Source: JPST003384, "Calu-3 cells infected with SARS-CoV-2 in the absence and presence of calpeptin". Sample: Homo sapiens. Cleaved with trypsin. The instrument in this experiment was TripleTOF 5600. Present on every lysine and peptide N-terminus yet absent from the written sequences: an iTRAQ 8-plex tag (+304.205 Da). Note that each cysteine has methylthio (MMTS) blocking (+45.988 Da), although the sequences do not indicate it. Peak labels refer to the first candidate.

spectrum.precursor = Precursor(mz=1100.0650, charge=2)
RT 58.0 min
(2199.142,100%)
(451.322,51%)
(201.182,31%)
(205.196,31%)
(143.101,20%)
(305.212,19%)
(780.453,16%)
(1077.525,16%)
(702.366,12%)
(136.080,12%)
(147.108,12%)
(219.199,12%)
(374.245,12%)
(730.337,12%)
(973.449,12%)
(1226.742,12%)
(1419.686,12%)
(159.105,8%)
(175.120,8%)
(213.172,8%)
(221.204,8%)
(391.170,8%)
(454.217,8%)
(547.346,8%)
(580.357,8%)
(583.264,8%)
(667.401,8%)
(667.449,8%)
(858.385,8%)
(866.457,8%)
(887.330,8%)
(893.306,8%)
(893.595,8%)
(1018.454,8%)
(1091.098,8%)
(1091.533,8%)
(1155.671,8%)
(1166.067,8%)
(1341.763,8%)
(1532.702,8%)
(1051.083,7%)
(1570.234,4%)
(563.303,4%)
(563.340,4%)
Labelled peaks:
451.322: y1
580.357: y2
667.401: y3
1155.671: y7
1226.742: y8
1341.763: y9
454.217: b1
583.264: b2
730.337: b3
858.385: b4
1419.686: b9
563.340: y2-NH3
1091.533: parent-NH3++
2199.142: parent
Ranking:
1) CEFQDAYVLLSEK: very strong
Chemical formula: C84[13C]14H155N21[15N]2O29S2
Mass error: -2.7 ppm
Intensity explained: 43%
Cleavages seen: 10 of 12
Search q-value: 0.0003
Protein match: 60 kDa heat shock protein, mitochondrial (HSPD1, P10809)
Protein's organism: Homo sapiens
Neutral mass: 2198.115 Da